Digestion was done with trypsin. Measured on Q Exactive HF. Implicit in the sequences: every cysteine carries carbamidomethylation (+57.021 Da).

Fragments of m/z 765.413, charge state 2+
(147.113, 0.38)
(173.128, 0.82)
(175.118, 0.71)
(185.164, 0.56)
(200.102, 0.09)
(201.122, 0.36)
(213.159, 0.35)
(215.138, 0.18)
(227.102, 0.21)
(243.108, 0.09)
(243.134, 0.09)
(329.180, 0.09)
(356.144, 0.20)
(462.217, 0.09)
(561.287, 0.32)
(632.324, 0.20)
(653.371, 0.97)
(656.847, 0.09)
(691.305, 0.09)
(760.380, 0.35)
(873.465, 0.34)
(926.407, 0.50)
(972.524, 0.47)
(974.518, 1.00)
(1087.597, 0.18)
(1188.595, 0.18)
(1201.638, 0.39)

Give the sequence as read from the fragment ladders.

Precursor m/z 765.413 at 2+ works out to 1528.811 Da neutral mass.

We read the y series from the C-terminus, starting from water plus a proton (19.018):
y1 147.113: +128.095 = K
y? 462.217: +315.104 = perhaps E + W (order unknown)
y? 561.287: +99.070 = V
y? 632.324: +71.037 = A
y? 760.380: +128.056 = Q
y? 873.465: +113.085 = L/I
y? 974.518: +101.053 = T
y? 1087.597: +113.079 = L/I
y? 1201.638: +114.041 = N
Spacing between the final y ion and MH+: 328.18 = an open gap

b series (read from the N-terminus; start 1.007, a proton):
b2 201.122: +200.115 = perhaps L/I + S, or T + V (order unknown)
b3 329.180: +128.058 = Q

That gives (200.115 Da)QNLTLQAV(315.104 Da)K; these steps do not settle the rest. Mass does not tell L from I, so L stands for either.

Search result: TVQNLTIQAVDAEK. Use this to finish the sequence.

- TV: calculated 200.116, observed 200.115
- DAE: calculated 315.107, observed 315.104
Calculated mass 1528.810 Da; observed 1528.811 Da.

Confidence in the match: firm, 99%
Marked peaks:
y1 147.113
y4 462.217
y5 561.287
y6 632.324
y7 760.380
y8 873.465
y9 974.518
y10 1087.597
y11 1201.638
b2 201.122
b3 329.180
a2 173.128
internal QA 200.102
internal LT 215.138
internal QN 243.108